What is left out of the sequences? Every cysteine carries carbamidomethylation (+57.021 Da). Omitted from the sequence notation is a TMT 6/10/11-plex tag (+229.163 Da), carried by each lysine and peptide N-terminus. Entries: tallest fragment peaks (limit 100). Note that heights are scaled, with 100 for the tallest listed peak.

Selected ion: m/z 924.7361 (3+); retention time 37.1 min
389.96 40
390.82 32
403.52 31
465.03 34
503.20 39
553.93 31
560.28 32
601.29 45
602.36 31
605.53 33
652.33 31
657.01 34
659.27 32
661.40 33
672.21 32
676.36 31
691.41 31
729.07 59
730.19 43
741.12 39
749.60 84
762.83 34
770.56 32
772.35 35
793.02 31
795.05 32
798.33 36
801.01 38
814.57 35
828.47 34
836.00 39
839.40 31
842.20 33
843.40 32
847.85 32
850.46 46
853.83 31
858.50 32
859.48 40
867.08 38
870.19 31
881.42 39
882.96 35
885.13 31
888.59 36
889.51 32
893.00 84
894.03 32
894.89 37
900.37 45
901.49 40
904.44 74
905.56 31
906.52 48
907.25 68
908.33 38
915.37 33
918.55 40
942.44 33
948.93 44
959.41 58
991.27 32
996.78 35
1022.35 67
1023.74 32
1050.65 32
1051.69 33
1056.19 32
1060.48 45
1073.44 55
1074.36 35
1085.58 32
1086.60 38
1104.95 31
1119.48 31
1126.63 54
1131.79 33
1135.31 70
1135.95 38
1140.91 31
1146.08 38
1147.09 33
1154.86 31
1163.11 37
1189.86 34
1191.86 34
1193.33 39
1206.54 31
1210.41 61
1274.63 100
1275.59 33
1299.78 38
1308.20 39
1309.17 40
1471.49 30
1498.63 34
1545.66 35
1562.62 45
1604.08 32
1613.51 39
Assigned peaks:
mz,ion
1274.63,b10
1022.35,b16++
1210.41,y10
729.07,y6
959.41,y8
1073.44,y9
850.46,b13++
900.37,b7
1562.62,b12
601.29,y4
1060.48,b8
503.20,b2
1613.51,y13
1086.60,b18++
1299.78,b21++
1074.36,y9 13C
1498.63,y12
1191.86,y21++
1275.59,b10 13C
858.50,y7
672.21,y5
1154.86,b19++
Potential peptides:
#1 CLPGSGVCVDCQHNTEGAHCER | near certain, 99%
PTMs: only the fixed ones; Elemental formula: C106[13C]4H175N36[15N]O39S4; Error: +1.1 ppm; Intensity explained: 26%; Bonds covered: 15 of 21; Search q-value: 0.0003; Order not shown by the fragments: P3-V7, C11-Q12, C20-E21

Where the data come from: The sample was sourced from Homo sapiens. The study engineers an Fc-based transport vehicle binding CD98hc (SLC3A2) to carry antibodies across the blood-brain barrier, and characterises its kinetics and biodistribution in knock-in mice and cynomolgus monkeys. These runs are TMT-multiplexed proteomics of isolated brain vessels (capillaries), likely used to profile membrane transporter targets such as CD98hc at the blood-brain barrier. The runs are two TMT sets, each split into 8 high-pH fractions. The protein sample was treated with trypsin for digestion. These are CID spectra acquired on Orbitrap Fusion. MS2 resolution: low (0.5 m/z tolerance).